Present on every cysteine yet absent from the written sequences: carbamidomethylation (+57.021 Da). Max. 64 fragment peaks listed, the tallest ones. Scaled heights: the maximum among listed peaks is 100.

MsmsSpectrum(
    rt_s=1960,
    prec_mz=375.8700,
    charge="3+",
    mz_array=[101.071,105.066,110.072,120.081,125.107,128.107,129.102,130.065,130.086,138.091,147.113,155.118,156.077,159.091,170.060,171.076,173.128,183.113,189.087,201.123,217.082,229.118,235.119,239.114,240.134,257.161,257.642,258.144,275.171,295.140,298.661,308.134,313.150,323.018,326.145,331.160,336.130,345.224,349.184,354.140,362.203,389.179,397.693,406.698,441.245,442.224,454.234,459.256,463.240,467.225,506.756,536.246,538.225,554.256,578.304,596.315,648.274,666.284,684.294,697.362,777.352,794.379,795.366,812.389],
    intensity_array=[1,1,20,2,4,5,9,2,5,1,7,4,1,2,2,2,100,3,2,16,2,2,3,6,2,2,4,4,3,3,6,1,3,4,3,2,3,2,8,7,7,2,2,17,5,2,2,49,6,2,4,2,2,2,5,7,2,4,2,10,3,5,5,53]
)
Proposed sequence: LSIN(deam)THPSQK
Estimated confidence: probable
Mods: deamidation on N4
Bond coverage: 9 of 9
Residues whose order the peaks leave open: none
Fragment ions: 147.113 (y1); 275.171 (y2); 138.091 (y2++); 362.203 (y3); 459.256 (y4); 596.315 (y5); 298.661 (y5++); 697.362 (y6); 349.184 (y6++); 812.389 (y7); 406.698 (y7++); 463.240 (y8++); 506.756 (y9++); 201.123 (b2); 129.102 (y1-H2O); 130.086 (y1-NH3); 257.161 (y2-H2O); 258.144 (y2-NH3); 441.245 (y4-H2O); 442.224 (y4-NH3); 578.304 (y5-H2O); 794.379 (y7-H2O); 795.366 (y7-NH3); 397.693 (y7-H2O++); 454.234 (y8-H2O++); 183.113 (b2-H2O); 173.128 (a2); 189.087 (internal N(deam)T-CO); 217.082 (internal N(deam)T); 229.118 (internal IN(deam)); 235.119 (internal HP); 239.114 (internal TH); 295.140 (internal PSQ-H2O); 313.150 (internal PSQ); 336.130 (internal N(deam)TH-H2O); 354.140 (internal N(deam)TH); 467.225 (internal IN(deam)TH); 101.071 (Q immonium); 110.072 (H immonium)

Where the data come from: The biological source of the sample is Homo sapiens. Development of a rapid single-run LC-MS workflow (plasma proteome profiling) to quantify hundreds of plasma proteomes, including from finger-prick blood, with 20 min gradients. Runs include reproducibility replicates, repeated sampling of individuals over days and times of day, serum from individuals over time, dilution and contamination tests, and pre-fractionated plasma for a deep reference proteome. Peptides were generated by digestion with trypsin. Acquired with HCD fragmentation.